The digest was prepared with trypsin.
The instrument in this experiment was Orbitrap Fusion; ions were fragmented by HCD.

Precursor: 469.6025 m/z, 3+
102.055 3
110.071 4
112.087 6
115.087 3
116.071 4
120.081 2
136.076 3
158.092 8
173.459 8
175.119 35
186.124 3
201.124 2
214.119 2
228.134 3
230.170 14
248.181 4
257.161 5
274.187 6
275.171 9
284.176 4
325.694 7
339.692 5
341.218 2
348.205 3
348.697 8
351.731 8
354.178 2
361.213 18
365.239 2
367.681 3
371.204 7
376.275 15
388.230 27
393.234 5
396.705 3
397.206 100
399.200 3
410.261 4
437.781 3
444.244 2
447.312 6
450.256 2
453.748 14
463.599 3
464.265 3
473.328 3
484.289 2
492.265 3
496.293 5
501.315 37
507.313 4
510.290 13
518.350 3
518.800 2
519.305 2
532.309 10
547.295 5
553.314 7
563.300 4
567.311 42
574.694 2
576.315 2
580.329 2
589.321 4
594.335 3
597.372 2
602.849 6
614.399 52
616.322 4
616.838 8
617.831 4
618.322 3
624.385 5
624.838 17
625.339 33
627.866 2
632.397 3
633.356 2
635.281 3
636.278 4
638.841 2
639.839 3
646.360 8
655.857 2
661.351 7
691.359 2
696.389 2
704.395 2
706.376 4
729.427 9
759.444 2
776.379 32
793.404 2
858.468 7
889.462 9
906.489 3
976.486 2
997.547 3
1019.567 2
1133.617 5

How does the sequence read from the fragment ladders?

Precursor at m/z 469.6025 and 3+, hence neutral mass 1405.786 Da.

With water plus a proton (19.018) as the starting point, the y ladder from the C-terminus reads:
y1 175.119: +156.101 = R
y2 274.187: +99.068 = V
y3 388.230: +114.043 = N
y4 501.315: +113.085 = L/I
y5 614.399: +113.084 = L/I
y6 729.427: +115.028 = D
y7 858.468: +129.041 = E
Mass difference, last y ion to MH+: 548.32 = tentatively R + Y, after taking off the terminal +229.16, order unknown

The b series goes from the N-terminus, and its starting value is a proton (1.007):
b1 393.234: +392.227 = Y with the terminal +229.16
b ion 793.404: +400.170 = a gap (residues unknown)
b ion 906.489: +113.085 = L/I
b ion 1019.567: +113.078 = L/I
b ion 1133.617: +114.050 = N
From the last b ion to the whole peptide (MH+, less water): 255.17 = tentatively R + V, order unknown

Joining the ladders at b 393.234 and y 858.468: 156.10 = R

It matches [TMT6plex]-YREDIINVR, which is 1405.788 Da by calculation. The mass differences alone cannot distinguish L from I.

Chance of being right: 0.99
Fragment ions: y1 = 175.119, y2 = 274.187, y3 = 388.230, y4 = 501.315, y5 = 614.399, y6 = 729.427, y7 = 858.468, b1 = 393.234, b2^2+ = 275.171, b3^2+ = 339.692, b4 = 793.404, b4^2+ = 397.206, b5 = 906.489, b5^2+ = 453.748, b6 = 1019.567, b6^2+ = 510.290, b7 = 1133.617, b7^2+ = 567.311, y1-NH3 = 158.092, y2-NH3 = 257.161, y3-NH3 = 371.204, y4-NH3 = 484.289, y5-NH3 = 597.372, y8-NH3 = 997.547, b2-NH3 = 532.309, b3-NH3 = 661.351, b4-NH3 = 776.379, b5-NH3 = 889.462, a1 = 365.239, parent-H2O^3+ = 463.599, int. NV-CO = 186.124, int. NV = 214.119, int. IN = 228.134, int. IIN = 341.218, imm E = 102.055, imm R-NH3 = 112.087, imm Y = 136.076, intact tag = 230.170